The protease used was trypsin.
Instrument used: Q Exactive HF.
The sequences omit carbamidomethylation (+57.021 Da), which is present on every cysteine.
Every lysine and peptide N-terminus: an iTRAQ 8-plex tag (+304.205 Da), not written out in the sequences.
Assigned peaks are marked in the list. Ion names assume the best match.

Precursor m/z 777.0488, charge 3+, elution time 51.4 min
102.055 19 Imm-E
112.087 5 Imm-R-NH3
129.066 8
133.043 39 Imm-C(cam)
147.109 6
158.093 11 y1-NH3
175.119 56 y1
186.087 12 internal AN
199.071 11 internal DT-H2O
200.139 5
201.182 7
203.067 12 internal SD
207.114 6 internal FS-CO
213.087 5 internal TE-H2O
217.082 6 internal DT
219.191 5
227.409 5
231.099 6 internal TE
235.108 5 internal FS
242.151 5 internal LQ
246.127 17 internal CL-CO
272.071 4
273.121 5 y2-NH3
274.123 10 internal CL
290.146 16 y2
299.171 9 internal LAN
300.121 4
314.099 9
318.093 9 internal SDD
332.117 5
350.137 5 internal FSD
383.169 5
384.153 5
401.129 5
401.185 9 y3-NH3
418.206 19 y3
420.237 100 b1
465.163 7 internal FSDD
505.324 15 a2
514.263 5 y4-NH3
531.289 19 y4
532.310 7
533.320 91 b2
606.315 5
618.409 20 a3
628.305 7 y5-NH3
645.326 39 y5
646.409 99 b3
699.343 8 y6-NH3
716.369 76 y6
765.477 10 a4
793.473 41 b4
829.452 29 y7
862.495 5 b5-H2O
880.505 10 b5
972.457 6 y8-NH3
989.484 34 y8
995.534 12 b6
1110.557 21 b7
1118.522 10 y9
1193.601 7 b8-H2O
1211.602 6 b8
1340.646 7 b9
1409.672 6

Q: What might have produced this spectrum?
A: DLLFSDDTECLANLQDR
How sure: very high, 99%

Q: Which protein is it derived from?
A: Transferrin-like domain-containing protein (LOC102172488, A0A452EW27), residues 652 to 668 (shared; other genes: 3).